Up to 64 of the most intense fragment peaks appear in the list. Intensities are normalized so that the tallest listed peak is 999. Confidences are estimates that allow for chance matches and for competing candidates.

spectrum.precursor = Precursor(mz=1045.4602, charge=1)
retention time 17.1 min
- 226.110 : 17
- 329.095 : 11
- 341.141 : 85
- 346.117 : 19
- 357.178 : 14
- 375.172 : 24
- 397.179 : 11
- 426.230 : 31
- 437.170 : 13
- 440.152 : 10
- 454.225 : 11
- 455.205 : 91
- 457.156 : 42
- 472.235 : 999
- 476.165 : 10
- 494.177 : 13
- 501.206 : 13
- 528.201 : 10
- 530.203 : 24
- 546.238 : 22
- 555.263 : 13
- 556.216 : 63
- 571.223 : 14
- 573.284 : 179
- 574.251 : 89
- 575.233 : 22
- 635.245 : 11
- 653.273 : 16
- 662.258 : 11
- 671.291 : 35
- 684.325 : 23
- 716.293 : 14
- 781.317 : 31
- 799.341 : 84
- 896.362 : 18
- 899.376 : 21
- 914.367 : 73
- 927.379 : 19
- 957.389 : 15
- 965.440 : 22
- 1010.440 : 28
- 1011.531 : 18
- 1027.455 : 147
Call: VEDETPQDL (confident, 99%)
Precursor error: -7.9 ppm | Explained intensity: 76% | Backbone bonds with an ion: 5 of 8 | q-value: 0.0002 | Organism: Homo sapiens | Stretches of unproven order: V1-E4
Labelled peaks: 472.235 (y4); 573.284 (y5); 671.291 (b6); 799.341 (b7); 914.367 (b8); 357.178 (y3-H2O); 454.225 (y4-H2O); 455.205 (y4-NH3); 684.325 (y6-H2O); 556.216 (b5-H2O); 653.273 (b6-H2O); 896.362 (b8-H2O); 1027.455 (precursor-H2O); 341.141 (internal-PQD); 346.117 (internal-DET)

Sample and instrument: Species sampled: Homo sapiens. Recorded for this sample: material: pleural effusion cells; clinical group: epithelioid malignant pleural mesothelioma; extract: HLA class I peptides (W6/32 immunoprecipitation). Enzyme: none (no digestion step). Spectra from Bruker Daltonics timsTOF series.